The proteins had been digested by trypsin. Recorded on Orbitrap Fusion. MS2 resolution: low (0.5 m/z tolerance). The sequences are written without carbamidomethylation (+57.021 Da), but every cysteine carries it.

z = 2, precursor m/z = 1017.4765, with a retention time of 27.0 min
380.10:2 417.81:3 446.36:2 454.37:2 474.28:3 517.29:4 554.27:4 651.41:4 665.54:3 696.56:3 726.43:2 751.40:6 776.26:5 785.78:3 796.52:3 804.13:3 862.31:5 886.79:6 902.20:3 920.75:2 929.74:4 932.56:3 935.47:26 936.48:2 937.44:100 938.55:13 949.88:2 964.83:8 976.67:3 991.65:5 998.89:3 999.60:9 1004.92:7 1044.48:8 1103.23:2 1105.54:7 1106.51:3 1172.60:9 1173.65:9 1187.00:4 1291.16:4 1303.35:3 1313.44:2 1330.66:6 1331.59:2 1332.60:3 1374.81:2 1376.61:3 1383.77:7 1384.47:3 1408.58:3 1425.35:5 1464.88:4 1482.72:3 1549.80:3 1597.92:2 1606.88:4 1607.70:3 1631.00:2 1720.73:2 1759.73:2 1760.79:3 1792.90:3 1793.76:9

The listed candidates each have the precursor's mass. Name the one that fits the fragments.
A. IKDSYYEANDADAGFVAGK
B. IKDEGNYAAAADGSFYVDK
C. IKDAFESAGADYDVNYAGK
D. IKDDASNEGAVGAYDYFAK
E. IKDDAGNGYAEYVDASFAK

C, sequence IKDAFESAGADYDVNYAGK. Looking at matched b and y ions, we get 3 for A, 3 for B, 14 for C, 3 for D and 1 for E.

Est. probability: 0.99
Assignments:
ion	m/z
y6	651.41
y15 2+	804.13
b8	862.31
b18-H2O 2+	935.47
y9	1044.48
b11	1105.54
b11 iso1	1106.51
y11	1172.60
y13	1330.66
y13 iso1	1331.59
b13	1383.77
b14	1482.72
y15	1606.88
y15 iso1	1607.70
b16	1759.73
y17	1792.90